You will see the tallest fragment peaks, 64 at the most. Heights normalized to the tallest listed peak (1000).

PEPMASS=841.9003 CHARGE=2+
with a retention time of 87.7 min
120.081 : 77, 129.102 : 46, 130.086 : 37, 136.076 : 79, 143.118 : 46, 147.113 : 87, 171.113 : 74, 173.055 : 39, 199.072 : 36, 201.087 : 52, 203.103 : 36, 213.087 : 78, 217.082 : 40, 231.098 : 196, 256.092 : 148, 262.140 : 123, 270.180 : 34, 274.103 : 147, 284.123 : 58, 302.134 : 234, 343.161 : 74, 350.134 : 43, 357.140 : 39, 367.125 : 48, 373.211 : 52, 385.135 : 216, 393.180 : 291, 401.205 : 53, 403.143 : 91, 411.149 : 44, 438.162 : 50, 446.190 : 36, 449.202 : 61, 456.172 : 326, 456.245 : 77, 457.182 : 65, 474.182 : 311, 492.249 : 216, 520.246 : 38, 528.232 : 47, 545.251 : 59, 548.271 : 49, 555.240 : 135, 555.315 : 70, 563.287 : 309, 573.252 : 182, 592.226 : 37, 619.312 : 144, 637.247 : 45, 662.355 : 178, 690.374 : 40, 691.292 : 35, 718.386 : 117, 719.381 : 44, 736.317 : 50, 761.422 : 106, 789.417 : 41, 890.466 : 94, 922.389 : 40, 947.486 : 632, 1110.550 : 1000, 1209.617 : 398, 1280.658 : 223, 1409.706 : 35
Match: GDTEAVYGEVVAVMDK
Match confidence: 99%
Modified residues: none
Formula: C72H115N17O27S
Theoretical neutral mass: 1681.7869 Da
Residues whose order the peaks leave open: G1-D2
Fragment assignments: y10 = 1110.55 | y9 = 947.49 | y11 = 1209.62 | b5-H2O = 456.17 | b5 = 474.18 | y5 = 563.29 | y3 = 393.18 | int(TEA) = 302.13 | y12 = 1280.66 | b4-H2O = 385.14 | y4 = 492.25 | int(TE) = 231.10 | b6 = 573.25 | y6 = 662.36 | b3-H2O = 256.09 | b3 = 274.10 | b6-H2O = 555.24 | y2 = 262.14 | y7 = 761.42 | y8 = 890.47 | b4 = 403.14 | y1 = 147.11 | Y immonium = 136.08 | int(TE-H2O) = 213.09 | int(AV) = 171.11 | int(VYGE) = 449.20 | int(TEA-H2O) = 284.12 | int(TEAV) = 401.21 | int(EA) = 201.09 | b7 = 736.32 | int(AV-CO) = 143.12 | y1-H2O = 129.10 | int(YGE) = 350.13 | b9 = 922.39 | int(DT) = 217.08 | b2 = 173.06 | y1-NH3 = 130.09 | int(DT-H2O) = 199.07 | int(TE-CO) = 203.10 | a5 = 446.19 | y13 = 1409.71 | int(VVA) = 270.18

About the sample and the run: Species: Methylocystis hydrogenophila. Protease: trypsin. Analysis was carried out on Q Exactive.